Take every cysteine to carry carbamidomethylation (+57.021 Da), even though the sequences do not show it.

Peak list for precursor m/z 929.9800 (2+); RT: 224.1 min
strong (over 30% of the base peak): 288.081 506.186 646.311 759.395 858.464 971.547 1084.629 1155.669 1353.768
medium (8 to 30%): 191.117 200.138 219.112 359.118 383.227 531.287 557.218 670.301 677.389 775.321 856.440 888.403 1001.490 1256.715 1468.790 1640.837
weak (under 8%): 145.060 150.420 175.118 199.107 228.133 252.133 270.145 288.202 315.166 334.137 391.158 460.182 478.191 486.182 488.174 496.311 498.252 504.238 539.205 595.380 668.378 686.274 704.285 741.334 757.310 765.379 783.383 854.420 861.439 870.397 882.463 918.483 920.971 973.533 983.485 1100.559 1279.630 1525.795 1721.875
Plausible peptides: {"FAN(deam)GDPTALLVIDNELR": "99%"}
Calculated mass: 1857.9472 Da
Precursor error: -1.0 ppm
Intensity explained: 86%
Cleavages seen: 15 of 16
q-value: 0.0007
Stretches of unproven order: N14-E15
Interpreted peaks:
175.118 y1
191.117 a2
199.107 int(PT)
219.112 b2
252.133 int(PTA-H2O)
270.145 int(PTA)
288.081 int(N(deam)GD)
288.202 y2
334.137 b3
359.118 int(DNE)
383.227 int(PTAL)
391.158 b4
478.191 a5
488.174 b5-H2O
496.311 int(PTALL)
506.186 b5
531.287 y4
595.380 int(PTALLV)
646.311 y5
668.378 y12-H2O^2
677.389 y12^2
686.274 b7-H2O
704.285 b7
757.310 b8-H2O
759.395 y6
775.321 b8
856.440 y16^2
858.464 y7
870.397 b9-H2O
888.403 b9
920.971 prec-H2O^2
971.547 y8
983.485 b10-H2O
1001.490 b10
1084.629 y9
1100.559 b11
1155.669 y10
1256.715 y11
1353.768 y12
1468.790 y13
1640.837 y15

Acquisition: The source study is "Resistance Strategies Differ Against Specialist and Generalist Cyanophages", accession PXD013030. Sample conditions: organism: Synechococcus; treatment: cyanophage infection. Proteins were cut into peptides with trypsin. Instrument: Q Exactive; fragmentation: HCD.